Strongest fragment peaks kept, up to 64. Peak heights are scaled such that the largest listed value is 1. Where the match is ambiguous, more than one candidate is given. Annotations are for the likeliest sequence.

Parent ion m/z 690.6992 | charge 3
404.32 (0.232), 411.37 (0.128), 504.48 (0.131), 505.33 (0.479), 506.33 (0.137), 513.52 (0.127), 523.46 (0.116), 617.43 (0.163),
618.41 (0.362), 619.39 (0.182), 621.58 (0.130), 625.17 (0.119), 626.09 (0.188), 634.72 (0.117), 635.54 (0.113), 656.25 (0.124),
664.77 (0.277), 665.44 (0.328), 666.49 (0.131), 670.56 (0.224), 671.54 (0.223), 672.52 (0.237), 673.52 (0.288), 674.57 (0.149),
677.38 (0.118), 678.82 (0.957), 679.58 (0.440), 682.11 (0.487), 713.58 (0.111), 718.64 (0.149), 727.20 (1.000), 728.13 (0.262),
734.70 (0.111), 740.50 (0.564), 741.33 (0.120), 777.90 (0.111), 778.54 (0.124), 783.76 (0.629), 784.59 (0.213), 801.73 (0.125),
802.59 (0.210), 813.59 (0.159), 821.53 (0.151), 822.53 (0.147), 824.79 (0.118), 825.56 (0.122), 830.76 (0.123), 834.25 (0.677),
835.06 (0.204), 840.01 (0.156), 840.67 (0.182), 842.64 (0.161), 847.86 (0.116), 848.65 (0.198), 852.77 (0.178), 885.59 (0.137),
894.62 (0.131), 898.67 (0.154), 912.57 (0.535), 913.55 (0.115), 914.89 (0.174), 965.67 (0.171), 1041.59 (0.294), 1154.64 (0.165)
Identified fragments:
y3 +NDR 404.32
y4 +T 505.33
y5 +L 618.41
y7 +IA 802.59
y9^2 +QD 523.46
b9 912.57
b10^2 +L 513.52
b14^2 727.20
b15^2 +L 783.76
b16^2 +T 834.25
b10-H2O^2 504.48
b12-H2O^2 626.09
y4+i 506.33
y5+i 619.39
b9+i 913.55
Sequences that fit:
1. QSVIQADGLLQDIALTNDR: high, 90%
Modified residues: none
Formula: C87H148N26O32
Theoretical neutral mass: 2069.0753 Da
Share of listed intensity explained: 34%
Backbone bonds with an ion: 6 of 18
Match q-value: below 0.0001
Source protein: CARD domain-containing protein (A0A8W8LDD1)
Organism: Magallana gigas
Stretches of unproven order: Q1-L9, Q11-D12, I13-A14, N17-R19

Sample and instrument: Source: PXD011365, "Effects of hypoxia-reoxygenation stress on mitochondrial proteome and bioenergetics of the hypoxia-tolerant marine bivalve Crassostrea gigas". Source organism: Magallana gigas. Experimental condition: material: gill mitochondria; extract: phosphoprotein-enriched mitochondrial proteins. The sample was digested using trypsin. MS2 resolution: low (0.5 m/z tolerance).